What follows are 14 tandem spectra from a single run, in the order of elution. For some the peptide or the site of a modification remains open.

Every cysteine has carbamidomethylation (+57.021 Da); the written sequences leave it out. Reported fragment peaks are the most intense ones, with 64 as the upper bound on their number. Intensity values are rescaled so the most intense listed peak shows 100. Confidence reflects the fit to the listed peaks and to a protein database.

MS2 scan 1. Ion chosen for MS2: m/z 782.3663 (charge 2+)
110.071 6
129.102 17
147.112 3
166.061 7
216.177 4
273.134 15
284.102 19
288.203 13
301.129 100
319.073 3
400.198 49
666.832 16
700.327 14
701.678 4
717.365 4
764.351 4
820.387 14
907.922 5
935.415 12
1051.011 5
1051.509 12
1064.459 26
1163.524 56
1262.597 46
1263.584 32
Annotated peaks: 820.387 is y(8)+, 935.415 is y(9)+, 1064.459 is y(10)+, 1163.524 is y(11)+, 1262.597 is y(12)+, 700.327 is y(13)++, 301.129 is b(2)+, 400.198 is b(3)+, 273.134 is a(2)+, 110.071 is imm H
Putative peptide: YHVVEDNNTGTTGR with an M+1 precursor [fairly confident, 90%]
Monoisotopic mass: 1561.7121 Da
Explained intensity: 70%
Bonds covered: 6 of 13
Neutral mass: 1562.718 Da (M+1 peak)

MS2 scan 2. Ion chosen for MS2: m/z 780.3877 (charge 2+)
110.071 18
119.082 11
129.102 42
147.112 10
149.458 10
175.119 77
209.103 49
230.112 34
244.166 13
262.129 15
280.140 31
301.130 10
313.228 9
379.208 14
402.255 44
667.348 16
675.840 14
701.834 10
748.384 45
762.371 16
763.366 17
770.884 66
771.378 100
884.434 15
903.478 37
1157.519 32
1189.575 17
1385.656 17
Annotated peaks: 175.119 is y(1)+, 402.255 is y(3)+, 675.840 is y(12)++, 209.103 is b(2)+, 280.140 is b(3)+, 379.208 is b(4)+, 1157.519 is b(11)+, 262.129 is b(3)-H2O+, 770.884 is prec-H2O++, 771.378 is prec-NH3++, 230.112 is internal TQ, 110.071 is imm H
Putative peptide: HAAVTQFEASDARR with an M+1 precursor [fairly confident, 85%]
Monoisotopic mass: 1557.7648 Da
Explained intensity: 63%
Bonds covered: 5 of 13
Neutral mass: 1558.761 Da (M+1 peak)

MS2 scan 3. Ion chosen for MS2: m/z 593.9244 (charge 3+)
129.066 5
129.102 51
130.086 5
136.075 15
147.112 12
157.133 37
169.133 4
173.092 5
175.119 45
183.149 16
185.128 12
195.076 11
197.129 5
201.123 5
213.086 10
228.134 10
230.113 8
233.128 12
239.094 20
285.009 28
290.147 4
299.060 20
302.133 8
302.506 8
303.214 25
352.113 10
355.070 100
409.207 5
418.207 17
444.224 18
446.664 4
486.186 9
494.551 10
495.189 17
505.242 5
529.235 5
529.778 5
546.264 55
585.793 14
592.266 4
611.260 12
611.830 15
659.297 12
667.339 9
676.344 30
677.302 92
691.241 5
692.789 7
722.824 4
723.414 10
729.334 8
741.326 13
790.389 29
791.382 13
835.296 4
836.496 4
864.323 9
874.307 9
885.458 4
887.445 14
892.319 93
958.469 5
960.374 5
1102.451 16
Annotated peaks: 175.119 is y(1)+, 290.147 is y(2)+, 418.207 is y(3)+, 546.264 is y(4)+, 677.302 is y(5)+, 790.389 is y(6)+, 887.445 is y(7)+, 444.224 is y(7)++, 691.241 is b(6)+, 835.296 is b(8)+, 892.319 is b(9)+, 446.664 is b(9)++, 495.189 is b(10)++, 1102.451 is b(11)+, 529.235 is y(4)-NH3+, 659.297 is y(5)-H2O+, 874.307 is b(9)-H2O+, 486.186 is b(10)-H2O++, 864.323 is a(9)+
Putative peptide: DSCRGDSGGPLMQQDR with an M+1 precursor [confident, 99%]
Monoisotopic mass: 1777.7472 Da
Explained intensity: 42%
Bonds covered: 9 of 15
From protein: CLIP domain-containing serine protease (100114471, A0A7M6UD36)
Neutral mass: 1778.751 Da (M+1 peak)

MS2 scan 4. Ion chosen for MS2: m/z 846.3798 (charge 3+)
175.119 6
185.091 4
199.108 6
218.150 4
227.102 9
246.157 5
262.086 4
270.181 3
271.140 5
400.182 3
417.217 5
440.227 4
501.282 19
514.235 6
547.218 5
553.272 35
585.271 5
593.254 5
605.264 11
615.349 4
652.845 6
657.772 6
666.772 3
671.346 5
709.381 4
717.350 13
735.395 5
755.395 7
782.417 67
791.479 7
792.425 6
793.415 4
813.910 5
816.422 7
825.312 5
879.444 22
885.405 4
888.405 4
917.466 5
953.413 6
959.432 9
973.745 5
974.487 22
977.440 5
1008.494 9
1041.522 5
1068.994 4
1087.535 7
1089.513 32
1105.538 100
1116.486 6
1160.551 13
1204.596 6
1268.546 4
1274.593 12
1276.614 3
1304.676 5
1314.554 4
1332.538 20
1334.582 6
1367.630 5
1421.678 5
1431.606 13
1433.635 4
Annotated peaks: 218.150 is y(2)+, 501.282 is y(4)+, 735.395 is y(6)+, 792.425 is y(7)+, 879.444 is y(8)+, 440.227 is y(8)++, 1008.494 is y(9)+, 1105.538 is y(10)+, 553.272 is y(10)++, 1204.596 is y(11)+, 1068.994 is y(18)++, 271.140 is b(3)+, 400.182 is b(4)+, 547.218 is b(5)+, 825.312 is b(7)+, 953.413 is b(8)+, 1116.486 is b(9)+, 1332.538 is b(11)+, 666.772 is b(11)++, 1431.606 is b(12)+, 1087.535 is y(10)-H2O+, 593.254 is b(10)-H2O++, 1268.546 is b(11)-CH4SO+, 1314.554 is b(11)-H2O+, 657.772 is b(11)-H2O++, 199.108 is internal PE-CO, 227.102 is internal PE, 605.264 is internal PESGPH
Putative peptide: AAQEM[Oxidation]YDKYSEVPESGPHPWAK with an M+1 precursor [fairly confident, 90%]
Monoisotopic mass: 2535.1376 Da
Explained intensity: 52%
Bonds covered: 14 of 21
From protein: Dipeptidyl peptidase 3 (100117644, A0A7M7H393)
Neutral mass: 2536.118 Da (M+1 peak)

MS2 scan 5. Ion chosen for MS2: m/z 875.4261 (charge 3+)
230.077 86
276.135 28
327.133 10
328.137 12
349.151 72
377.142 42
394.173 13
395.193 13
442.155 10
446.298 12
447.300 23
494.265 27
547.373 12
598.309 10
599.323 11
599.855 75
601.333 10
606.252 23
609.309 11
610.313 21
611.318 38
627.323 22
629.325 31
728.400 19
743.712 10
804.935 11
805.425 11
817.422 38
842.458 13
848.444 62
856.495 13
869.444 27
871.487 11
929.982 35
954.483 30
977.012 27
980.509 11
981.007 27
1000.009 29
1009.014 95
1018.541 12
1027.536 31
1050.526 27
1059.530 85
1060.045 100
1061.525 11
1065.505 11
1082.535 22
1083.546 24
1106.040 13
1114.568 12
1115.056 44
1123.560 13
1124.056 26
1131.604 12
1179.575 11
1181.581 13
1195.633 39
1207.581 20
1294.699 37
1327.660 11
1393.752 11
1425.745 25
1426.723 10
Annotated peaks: 395.193 is y(3)+, 494.265 is y(4)+, 817.422 is y(7)+, 954.483 is y(8)+, 1082.535 is y(9)+, 1195.633 is y(10)+, 598.309 is y(10)++, 1294.699 is y(11)+, 1393.752 is y(12)+, 804.935 is y(14)++, 848.444 is y(15)++, 929.982 is y(16)++, 980.509 is y(17)++, 1009.014 is y(18)++, 1059.530 is y(19)++, 1123.560 is y(20)++, 230.077 is b(3)+, 377.142 is b(4)+, 606.252 is b(6)+, 1018.541 is y(9)-CH4SO+, 1065.505 is y(9)-NH3+, 977.012 is y(18)-CH4SO++, 1000.009 is y(18)-H2O++, 1027.536 is y(19)-CH4SO++, 1050.526 is y(19)-H2O++, 1114.568 is y(20)-H2O++, 1115.056 is y(20)-NH3++, 1106.040 is b(21)-NH3++, 349.151 is a(4)+, 276.135 is internal FQ, 981.007 is y(17)++ iso1, 1083.546 is y(9)+ iso1, 1124.056 is y(20)++ iso1
Putative peptide: DGGFQTGTYSNTVVLQHHSVVM[Oxidation]TK with an M+2 precursor [confident, 99%]
Monoisotopic mass: 2621.2544 Da
Explained intensity: 63%
Bonds covered: 16 of 23
From protein: Cuticlin-1 (A0A7M7H8Z0)
Neutral mass: 2623.256 Da (M+2 peak)

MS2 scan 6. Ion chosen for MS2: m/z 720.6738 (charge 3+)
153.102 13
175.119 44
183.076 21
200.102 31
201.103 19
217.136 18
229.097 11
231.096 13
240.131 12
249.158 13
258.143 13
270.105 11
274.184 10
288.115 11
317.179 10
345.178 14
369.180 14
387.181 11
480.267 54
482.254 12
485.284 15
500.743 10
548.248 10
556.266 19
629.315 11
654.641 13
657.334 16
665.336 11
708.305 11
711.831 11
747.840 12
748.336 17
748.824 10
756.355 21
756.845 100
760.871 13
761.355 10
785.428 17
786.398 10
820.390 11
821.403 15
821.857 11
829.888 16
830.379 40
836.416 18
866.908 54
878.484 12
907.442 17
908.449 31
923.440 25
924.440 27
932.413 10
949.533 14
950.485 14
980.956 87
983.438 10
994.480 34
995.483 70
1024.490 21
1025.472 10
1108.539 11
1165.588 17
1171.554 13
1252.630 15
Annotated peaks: 175.119 is y(1)+, 485.284 is y(4)+, 657.334 is y(6)+, 785.428 is y(7)+, 760.871 is y(14)++, 866.908 is y(16)++, 980.956 is y(18)++, 200.102 is b(2)+, 556.266 is y(10)-NH3++, 183.076 is b(2)-NH3+
Putative peptide: AQPMPDGLAEDIDKGDVNPR, carrying a sodium ion in place of a proton (+21.982 Da) at an undetermined site [tentative, 40%]
Neutral mass: 2159.000 Da

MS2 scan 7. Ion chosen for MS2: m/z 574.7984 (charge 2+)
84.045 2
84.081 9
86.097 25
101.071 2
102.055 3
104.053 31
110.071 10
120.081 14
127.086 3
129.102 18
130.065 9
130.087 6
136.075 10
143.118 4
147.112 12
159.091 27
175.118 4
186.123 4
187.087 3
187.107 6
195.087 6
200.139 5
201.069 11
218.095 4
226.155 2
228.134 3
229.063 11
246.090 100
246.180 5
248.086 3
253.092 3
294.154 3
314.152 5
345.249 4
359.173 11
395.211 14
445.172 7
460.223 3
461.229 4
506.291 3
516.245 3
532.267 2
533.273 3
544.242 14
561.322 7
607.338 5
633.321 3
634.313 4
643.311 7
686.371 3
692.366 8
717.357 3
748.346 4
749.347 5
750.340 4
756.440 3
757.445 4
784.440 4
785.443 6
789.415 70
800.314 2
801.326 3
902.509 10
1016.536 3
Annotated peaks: 147.112 is y(1)+, 246.180 is y(2)+, 345.249 is y(3)+, 561.322 is y(5)+, 692.366 is y(6)+, 789.415 is y(7)+, 395.211 is y(7)++, 1016.536 is y(9)+, 246.090 is b(2)+, 359.173 is b(3)+, 129.102 is y(1)-H2O+, 130.087 is y(1)-NH3+, 229.063 is b(2)-NH3+, 218.095 is a(2)+, 200.139 is internal NL-CO, 228.134 is internal NL, 445.172 is internal PMSE, 544.242 is internal PMSEV, 643.311 is internal PMSEVV, 84.045 is imm E-H2O, 84.081 is imm K-NH3, 86.097 is imm L/I, 102.055 is imm E, 104.053 is imm M
Putative peptide: MNLPMSEVVK with an M+1 precursor [confident, 99%]
Monoisotopic mass: 1146.5777 Da
Explained intensity: 65%
Bonds covered: 8 of 9
From protein: E1 ubiquitin-activating enzyme (A0A7M7T829)
Neutral mass: 1147.582 Da (M+1 peak)

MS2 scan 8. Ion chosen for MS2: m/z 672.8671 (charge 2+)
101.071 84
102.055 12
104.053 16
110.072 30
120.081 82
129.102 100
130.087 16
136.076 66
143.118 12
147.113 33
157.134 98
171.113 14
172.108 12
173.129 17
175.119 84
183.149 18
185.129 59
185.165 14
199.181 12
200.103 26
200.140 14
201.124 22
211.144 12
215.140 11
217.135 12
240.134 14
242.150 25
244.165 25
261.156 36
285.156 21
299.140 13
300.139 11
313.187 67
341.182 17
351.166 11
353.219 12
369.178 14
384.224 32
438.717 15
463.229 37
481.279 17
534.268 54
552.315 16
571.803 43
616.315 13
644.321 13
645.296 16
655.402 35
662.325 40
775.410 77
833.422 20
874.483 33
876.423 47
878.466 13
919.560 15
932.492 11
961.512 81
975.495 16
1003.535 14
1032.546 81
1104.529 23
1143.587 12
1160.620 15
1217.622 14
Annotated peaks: 147.113 is y(1)+, 261.156 is y(3)+, 463.229 is y(4)+, 534.268 is y(5)+, 662.325 is y(6)+, 775.410 is y(7)+, 874.483 is y(8)+, 961.512 is y(9)+, 1032.546 is y(10)+, 185.129 is b(2)+, 313.187 is b(3)+, 384.224 is b(4)+, 129.102 is y(1)-H2O+, 130.087 is y(1)-NH3+, 645.296 is y(6)-NH3+, 1143.587 is y(11)-NH3+, 571.803 is y(11)-H2O++, 552.315 is b(6)-H2O+, 157.134 is a(2)+, 172.108 is internal QA-CO, 200.103 is internal QA, 242.150 is internal LQ, 101.071 is imm Q
Putative peptide: ALQASVLQAW[Oxidation]GGK [fairly confident, 90%]
Monoisotopic mass: 1343.7197 Da
Explained intensity: 55%
Bonds covered: 10 of 12
From protein: Fructose-bisphosphate aldolase (100118253, A0A7M7Q3V4)
Neutral mass: 1343.720 Da

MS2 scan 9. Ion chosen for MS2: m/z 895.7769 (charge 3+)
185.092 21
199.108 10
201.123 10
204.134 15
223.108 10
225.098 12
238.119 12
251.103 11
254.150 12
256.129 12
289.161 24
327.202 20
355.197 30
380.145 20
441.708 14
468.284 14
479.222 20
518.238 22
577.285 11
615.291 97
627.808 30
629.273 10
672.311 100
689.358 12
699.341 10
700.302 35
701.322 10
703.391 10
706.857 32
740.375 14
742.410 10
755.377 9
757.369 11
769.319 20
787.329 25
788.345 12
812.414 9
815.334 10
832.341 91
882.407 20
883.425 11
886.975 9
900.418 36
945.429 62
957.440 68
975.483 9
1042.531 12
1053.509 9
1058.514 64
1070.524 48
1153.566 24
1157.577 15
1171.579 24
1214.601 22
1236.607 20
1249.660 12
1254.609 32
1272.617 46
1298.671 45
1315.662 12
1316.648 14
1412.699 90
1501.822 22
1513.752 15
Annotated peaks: 204.134 is y(2)+, 518.238 is y(5)+, 615.291 is y(6)+, 672.311 is y(7)+, 832.341 is y(8)+, 945.429 is y(9)+, 1058.514 is y(10)+, 1157.577 is y(11)+, 1214.601 is y(12)+, 1315.662 is y(13)+, 1412.699 is y(14)+, 706.857 is y(14)++, 1513.752 is y(15)+, 757.369 is y(15)++, 225.098 is b(2)+, 629.273 is b(5)+, 700.302 is b(6)+, 787.329 is b(7)+, 900.418 is b(8)+, 957.440 is b(9)+, 479.222 is b(9)++, 1070.524 is b(10)+, 1171.579 is b(11)+, 1272.617 is b(12)+, 769.319 is b(7)-H2O+, 882.407 is b(8)-H2O+, 441.708 is b(8)-H2O++, 1053.509 is b(10)-NH3+, 1153.566 is b(11)-H2O+, 577.285 is b(11)-H2O++, 1254.609 is b(12)-H2O+, 627.808 is b(12)-H2O++, 755.377 is b(15)-H2O++, 1042.531 is a(10)+, 199.108 is internal TP, 201.123 is internal SL, 238.119 is internal PTG-H2O, 256.129 is internal PTG, 355.197 is internal PTGV, 468.284 is internal PTGVL
Putative peptide: HSEQFASLGLTTPTGVLLCGPPGCGK with an M+1 precursor [confident, 99%]
Monoisotopic mass: 2683.3098 Da
Explained intensity: 78%
Bonds covered: 19 of 25
Neutral mass: 2684.309 Da (M+1 peak)

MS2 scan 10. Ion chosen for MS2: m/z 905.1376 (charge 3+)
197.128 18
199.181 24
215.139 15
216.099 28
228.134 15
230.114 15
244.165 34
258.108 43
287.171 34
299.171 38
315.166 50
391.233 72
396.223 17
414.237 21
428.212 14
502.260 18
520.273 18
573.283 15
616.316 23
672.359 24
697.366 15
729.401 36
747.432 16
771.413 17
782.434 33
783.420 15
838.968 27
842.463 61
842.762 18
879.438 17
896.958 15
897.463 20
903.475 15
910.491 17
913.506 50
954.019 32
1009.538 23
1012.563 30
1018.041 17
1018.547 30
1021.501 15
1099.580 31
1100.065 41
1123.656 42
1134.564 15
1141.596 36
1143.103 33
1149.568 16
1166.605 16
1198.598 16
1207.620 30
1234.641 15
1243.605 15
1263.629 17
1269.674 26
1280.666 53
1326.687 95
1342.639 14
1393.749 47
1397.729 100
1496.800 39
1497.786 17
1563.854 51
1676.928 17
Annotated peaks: 391.233 is y(3)+, 520.273 is y(4)+, 747.432 is y(6)+, 910.491 is y(7)+, 1166.605 is y(9)+, 1280.666 is y(10)+, 1393.749 is y(11)+, 697.366 is y(11)++, 1563.854 is y(13)+, 782.434 is y(13)++, 1676.928 is y(14)+, 838.968 is y(14)++, 954.019 is y(16)++, 1018.041 is y(17)++, 1099.580 is y(18)++, 1143.103 is y(19)++, 1207.620 is y(20)++, 299.171 is b(3)+, 428.212 is b(4)+, 502.260 is y(4)-H2O+, 1263.629 is y(10)-NH3+, 1009.538 is y(17)-NH3++, 1134.564 is y(19)-NH3++, 1198.598 is y(20)-H2O++, 1018.547 is y(17)++ iso1
Putative peptide: GLQESYQTEIGIINQQYKVEPFK with an M+1 precursor [confident, 99%]
Monoisotopic mass: 2711.3806 Da
Explained intensity: 38%
Bonds covered: 14 of 22
From protein: Aspartate--tRNA ligase, cytoplasmic (100122479, A0A7M7G7E5)
Neutral mass: 2712.391 Da (M+1 peak)

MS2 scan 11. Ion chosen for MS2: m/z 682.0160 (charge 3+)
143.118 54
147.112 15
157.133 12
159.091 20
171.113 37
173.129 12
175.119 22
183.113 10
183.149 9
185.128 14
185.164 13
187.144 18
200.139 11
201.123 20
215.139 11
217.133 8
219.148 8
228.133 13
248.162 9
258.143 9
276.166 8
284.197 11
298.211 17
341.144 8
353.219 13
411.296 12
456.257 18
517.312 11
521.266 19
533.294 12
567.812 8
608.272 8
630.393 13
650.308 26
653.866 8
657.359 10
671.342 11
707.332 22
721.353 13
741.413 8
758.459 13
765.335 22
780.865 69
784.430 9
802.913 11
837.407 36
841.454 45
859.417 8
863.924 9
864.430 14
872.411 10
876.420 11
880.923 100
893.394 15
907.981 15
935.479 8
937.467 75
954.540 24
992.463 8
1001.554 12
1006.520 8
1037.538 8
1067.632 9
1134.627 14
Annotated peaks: none
Putative peptide: no peptide assigned
Neutral mass: 2043.026 Da

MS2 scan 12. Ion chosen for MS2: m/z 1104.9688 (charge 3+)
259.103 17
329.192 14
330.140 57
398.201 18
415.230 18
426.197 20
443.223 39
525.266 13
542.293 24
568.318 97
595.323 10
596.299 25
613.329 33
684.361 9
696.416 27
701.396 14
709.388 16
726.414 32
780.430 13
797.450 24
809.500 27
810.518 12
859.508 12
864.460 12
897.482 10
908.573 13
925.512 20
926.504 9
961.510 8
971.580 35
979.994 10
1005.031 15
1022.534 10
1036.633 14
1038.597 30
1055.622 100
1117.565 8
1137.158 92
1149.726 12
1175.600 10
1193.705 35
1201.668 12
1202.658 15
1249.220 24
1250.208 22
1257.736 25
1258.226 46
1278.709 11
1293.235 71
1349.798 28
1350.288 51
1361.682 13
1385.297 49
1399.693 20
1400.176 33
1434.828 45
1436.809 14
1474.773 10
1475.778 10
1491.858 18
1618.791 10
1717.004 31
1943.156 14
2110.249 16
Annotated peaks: 329.192 is y(3)+, 568.318 is y(6)+, 696.416 is y(7)+, 809.500 is y(8)+, 908.573 is y(9)+, 1036.633 is y(10)+, 1149.726 is y(11)+, 1717.004 is y(16)+, 971.580 is y(18)++, 2110.249 is y(20)+, 1055.622 is y(20)++, 1137.158 is y(21)++, 1193.705 is y(22)++, 1257.736 is y(23)++, 1293.235 is y(24)++, 1349.798 is y(25)++, 1385.297 is y(26)++, 1434.828 is y(27)++, 259.103 is b(3)+, 330.140 is b(4)+, 443.223 is b(5)+, 542.293 is b(6)+, 613.329 is b(7)+, 726.414 is b(8)+, 797.450 is b(9)+, 925.512 is b(10)+, 1038.597 is b(11)+, 1201.668 is b(12)+, 1491.858 is b(29)++, 1249.220 is y(23)-NH3++, 426.197 is b(5)-NH3+, 525.266 is b(6)-NH3+, 595.323 is b(7)-H2O+, 596.299 is b(7)-NH3+, 709.388 is b(8)-NH3+, 780.430 is b(9)-NH3+, 415.230 is a(5)+, 1350.288 is y(25)++ iso1
Putative peptide: SGNAIVALAQIYPAPKPVEIEIQVLKPAAPGR with an M+2 precursor [confident, 99%]
Monoisotopic mass: 3309.8813 Da
Explained intensity: 77%
Bonds covered: 19 of 31
From protein: Uncharacterized protein (100118159, A0A7M7G394)
Neutral mass: 3311.885 Da (M+2 peak)

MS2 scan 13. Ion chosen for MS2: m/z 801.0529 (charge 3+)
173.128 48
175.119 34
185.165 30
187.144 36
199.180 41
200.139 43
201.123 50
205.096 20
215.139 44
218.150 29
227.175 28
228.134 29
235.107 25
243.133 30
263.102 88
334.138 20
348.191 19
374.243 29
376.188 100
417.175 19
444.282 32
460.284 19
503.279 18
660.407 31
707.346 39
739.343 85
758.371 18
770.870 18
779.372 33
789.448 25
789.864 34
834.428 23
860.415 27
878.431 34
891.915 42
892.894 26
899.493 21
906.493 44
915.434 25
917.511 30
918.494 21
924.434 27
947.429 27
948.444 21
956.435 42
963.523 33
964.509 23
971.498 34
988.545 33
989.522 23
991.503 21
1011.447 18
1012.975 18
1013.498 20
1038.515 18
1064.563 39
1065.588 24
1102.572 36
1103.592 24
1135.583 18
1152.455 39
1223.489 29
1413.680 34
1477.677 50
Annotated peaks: 218.150 is y(2)+, 374.243 is y(4)+, 503.279 is y(5)+, 834.428 is y(8)+, 971.498 is y(9)+, 1477.677 is y(13)+, 739.343 is y(13)++, 789.864 is y(14)++, 891.915 is y(16)++, 956.435 is y(17)++, 1012.975 is y(18)++, 263.102 is b(2)+, 376.188 is b(3)+, 892.894 is b(15)++, 200.139 is y(2)-H2O+, 201.123 is y(2)-NH3+, 1413.680 is y(13)-CH4SO+, 707.346 is y(13)-CH4SO++, 924.434 is y(17)-CH4SO++, 947.429 is y(17)-H2O++, 235.107 is a(2)+, 348.191 is a(3)+, 228.134 is internal GVA, 334.138 is internal EGF
Putative peptide: FDIIEGFTPDYMHM[Oxidation]ALEGVAK with an M+1 precursor [confident, 98%]
Monoisotopic mass: 2399.1178 Da
Explained intensity: 45%
Bonds covered: 12 of 20
Neutral mass: 2400.137 Da (M+1 peak)

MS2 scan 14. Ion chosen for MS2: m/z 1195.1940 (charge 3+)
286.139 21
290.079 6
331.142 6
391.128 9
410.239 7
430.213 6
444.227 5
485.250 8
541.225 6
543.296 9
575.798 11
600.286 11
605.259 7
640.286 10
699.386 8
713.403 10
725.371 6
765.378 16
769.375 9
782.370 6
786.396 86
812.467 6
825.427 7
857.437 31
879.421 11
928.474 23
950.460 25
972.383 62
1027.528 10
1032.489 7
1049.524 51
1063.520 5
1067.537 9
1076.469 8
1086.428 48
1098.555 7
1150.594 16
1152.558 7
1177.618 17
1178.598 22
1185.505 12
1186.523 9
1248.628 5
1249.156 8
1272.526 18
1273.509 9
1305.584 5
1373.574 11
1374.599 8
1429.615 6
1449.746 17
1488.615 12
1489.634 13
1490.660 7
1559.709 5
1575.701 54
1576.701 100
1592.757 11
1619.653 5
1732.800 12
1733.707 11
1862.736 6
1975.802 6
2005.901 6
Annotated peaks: 485.250 is y(3)+, 600.286 is y(4)+, 972.383 is y(7)+, 1086.428 is y(8)+, 1185.505 is y(9)+, 1272.526 is y(10)+, 1373.574 is y(11)+, 1488.615 is y(12)+, 1619.653 is y(13)+, 1733.707 is y(14)+, 1862.736 is y(15)+, 1975.802 is y(16)+, 605.259 is b(5)+, 1076.469 is b(9)+, 1305.584 is b(12)+, 391.128 is internal CET
Putative peptide: TICETPTCISAATSILENMDTSVNPCDDFYR with an M+2 precursor [confident, 98%]
Monoisotopic mass: 3580.5466 Da
Explained intensity: 24%
Bonds covered: 15 of 30
From protein: Uncharacterized protein (100114362, A0A7M7H0Y5)
Neutral mass: 3582.560 Da (M+2 peak)

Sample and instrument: This one is from Nasonia vitripennis. Protease used: trypsin. Acquired on Q Exactive HF.